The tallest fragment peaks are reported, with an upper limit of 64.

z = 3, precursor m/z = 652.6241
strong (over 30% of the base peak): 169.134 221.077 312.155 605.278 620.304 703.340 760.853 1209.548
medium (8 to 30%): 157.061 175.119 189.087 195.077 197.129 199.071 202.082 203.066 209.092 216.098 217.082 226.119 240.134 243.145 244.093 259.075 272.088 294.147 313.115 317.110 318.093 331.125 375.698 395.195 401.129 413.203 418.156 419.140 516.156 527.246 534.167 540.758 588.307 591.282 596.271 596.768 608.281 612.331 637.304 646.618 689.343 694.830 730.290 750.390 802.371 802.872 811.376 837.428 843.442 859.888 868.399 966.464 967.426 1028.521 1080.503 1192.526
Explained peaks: internal PV-CO (169.13), internal SE-CO (189.09), internal PV (197.13), internal SE-H2O (199.07), internal NS (202.08), y2-H2O (203.07), internal TN (216.10), internal SE (217.08), y2 (221.08), b2-NH3 (226.12), b2 (243.15), internal EN (244.09), internal PVD (312.16), internal SEN-H2O (313.12), y3-H2O (317.11), y3-NH3 (318.09), internal SEN (331.13), b6 2+ (375.70), internal PVDT (413.20), y4-H2O (418.16), y4-NH3 (419.14), internal PVDTN (527.25), y5-NH3 (534.17), b9 2+ (540.76), b10-H2O 2+ (596.27), b10-NH3 2+ (596.77), b10 2+ (605.28), b5 (637.30), precursor-H2O 3+ (646.62), b12-NH3 2+ (694.83), b12 2+ (703.34), y7-NH3 (730.29), b6 (750.39), b13 2+ (760.85), b14-H2O 2+ (802.37), b14-H2O 2+ iso1 (802.87), b14 2+ (811.38), b7 (837.43), b15-NH3 2+ (859.89), b15 2+ (868.40), b8 (966.46), b9 (1080.50), b10-NH3 (1192.53), b10 (1209.55)
Proposed sequence: NKEQHLSENEPVDTNSD
Conf.: 99%
Molecular formula: C78H122N24O35; Matched intensity: 79%; Bonds covered: 11 of 16; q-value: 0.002; Protein match: Nibrin (NBN, O60934); Protein positions: 503-519; Measured neutral mass: 1954.850 Da

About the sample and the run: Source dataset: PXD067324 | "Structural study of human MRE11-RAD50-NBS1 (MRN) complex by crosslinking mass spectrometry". Sample species: Homo sapiens. Crosslinking mass spectrometry of purified recombinant human MRE11-RAD50-NBS1 (MRN) complex bound to DNA in the presence of ATM, to support cryo-EM structural models of DNA end sensing. One crosslinked gel sample was injected twice with two stepped collision energy settings. Recorded for this sample: material: purified recombinant MRN complex with ATM and DNA; strain: Expi293F (expression host); treatment: BS3 crosslinking with 80 bp dsDNA, ATP and ATM; extract: in-gel trypsin digest. The proteins underwent trypsin digestion. Spectra were acquired on Orbitrap Exploris 480. Fragment m/z values are singly charged equivalents where a charge could be assigned, and as recorded otherwise.